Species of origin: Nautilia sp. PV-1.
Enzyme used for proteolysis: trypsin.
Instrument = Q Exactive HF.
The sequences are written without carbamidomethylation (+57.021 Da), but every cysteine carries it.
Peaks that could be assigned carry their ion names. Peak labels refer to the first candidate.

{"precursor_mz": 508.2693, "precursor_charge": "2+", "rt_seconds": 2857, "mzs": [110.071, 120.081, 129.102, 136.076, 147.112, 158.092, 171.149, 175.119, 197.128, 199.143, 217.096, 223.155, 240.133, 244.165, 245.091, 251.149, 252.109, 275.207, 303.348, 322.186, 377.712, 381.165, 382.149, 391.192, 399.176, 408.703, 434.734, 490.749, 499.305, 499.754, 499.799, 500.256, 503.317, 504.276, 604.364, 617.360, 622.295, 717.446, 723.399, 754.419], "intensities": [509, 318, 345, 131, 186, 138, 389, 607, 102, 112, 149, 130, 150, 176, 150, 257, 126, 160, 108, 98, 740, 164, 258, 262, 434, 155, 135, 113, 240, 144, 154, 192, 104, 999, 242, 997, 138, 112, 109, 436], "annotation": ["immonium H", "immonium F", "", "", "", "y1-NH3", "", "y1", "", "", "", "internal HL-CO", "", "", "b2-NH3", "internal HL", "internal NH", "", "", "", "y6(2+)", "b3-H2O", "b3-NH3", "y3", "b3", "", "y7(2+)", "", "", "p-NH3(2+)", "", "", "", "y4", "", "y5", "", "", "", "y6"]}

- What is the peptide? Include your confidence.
  FNHLITDR
Chance of being right: 0.99

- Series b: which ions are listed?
  b3.

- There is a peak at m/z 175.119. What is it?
  m/z 175.119 is labelled y1, which refers to the last residue (R), charge 1+.

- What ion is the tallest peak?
  It is y4 at m/z 504.276: the last 4 residues (ITDR), charge 1+.